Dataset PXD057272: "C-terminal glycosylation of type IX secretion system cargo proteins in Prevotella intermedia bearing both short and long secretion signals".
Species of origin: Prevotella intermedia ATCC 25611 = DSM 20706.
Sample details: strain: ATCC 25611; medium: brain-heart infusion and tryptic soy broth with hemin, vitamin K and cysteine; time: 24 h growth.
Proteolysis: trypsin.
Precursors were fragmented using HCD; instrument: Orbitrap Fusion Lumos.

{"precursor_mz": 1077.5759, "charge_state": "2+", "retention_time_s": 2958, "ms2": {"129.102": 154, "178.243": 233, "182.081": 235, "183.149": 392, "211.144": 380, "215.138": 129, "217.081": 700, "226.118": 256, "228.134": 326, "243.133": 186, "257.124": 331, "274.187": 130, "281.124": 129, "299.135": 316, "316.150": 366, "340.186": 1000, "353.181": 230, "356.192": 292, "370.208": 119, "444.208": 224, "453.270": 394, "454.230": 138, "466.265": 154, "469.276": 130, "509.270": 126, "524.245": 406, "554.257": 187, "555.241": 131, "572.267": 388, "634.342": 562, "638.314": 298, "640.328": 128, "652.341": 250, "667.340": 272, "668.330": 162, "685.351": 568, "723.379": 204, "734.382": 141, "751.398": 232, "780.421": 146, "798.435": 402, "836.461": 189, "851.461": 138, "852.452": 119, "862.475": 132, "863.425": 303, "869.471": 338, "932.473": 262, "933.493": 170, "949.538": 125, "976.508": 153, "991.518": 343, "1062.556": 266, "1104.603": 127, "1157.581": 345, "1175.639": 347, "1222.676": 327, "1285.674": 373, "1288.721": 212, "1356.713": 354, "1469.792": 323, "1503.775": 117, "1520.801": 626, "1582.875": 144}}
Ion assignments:
- 182.081: y(1)
- 634.342: y(5)
- 932.473: y(8)
- 1157.581: y(10)
- 1285.674: y(11)
- 1356.713: y(12)
- 1469.792: y(13)
- 1582.875: y(14)
- 217.081: b(2)
- 316.150: b(3)
- 444.208: b(4)
- 572.267: b(5)
- 685.351: b(6)
- 798.435: b(7)
- 869.471: b(8)
- 1222.676: b(11)
- 1520.801: b(14)
- 554.257: b(5)-H2O
- 555.241: b(5)-NH3
- 667.340: b(6)-H2O
- 780.421: b(7)-H2O
- 851.461: b(8)-H2O
- 1503.775: b(14)-NH3
- 183.149: int. PL-CO
- 211.144: int. PL
- 215.138: int. LE-CO
- 226.118: int. PQ
- 228.134: int. VQ
- 243.133: int. LE
- 257.124: int. QQ
- 281.124: int. PSN-H2O
- 299.135: int. PSN
- 340.186: int. PLE
- 356.192: int. VQQ
- 370.208: int. QQL
- 453.270: int. PLEL
- 454.230: int. NPLE
- 469.276: int. VQQL
- 509.270: int. PSNPL
- 524.245: int. PQPSN
- 638.314: int. PSNPLE
Assignment: SEVQQLLAKPQPSNPLELY
ID confidence: secure, 99%
Chemical formula: C97H156N24O31
Calculated mass: 2153.1368 Da
Backbone bonds with an ion: 11 of 18
Residues the ladder does not order: S1-E2, P10-Q11, P12-N14, P15-L18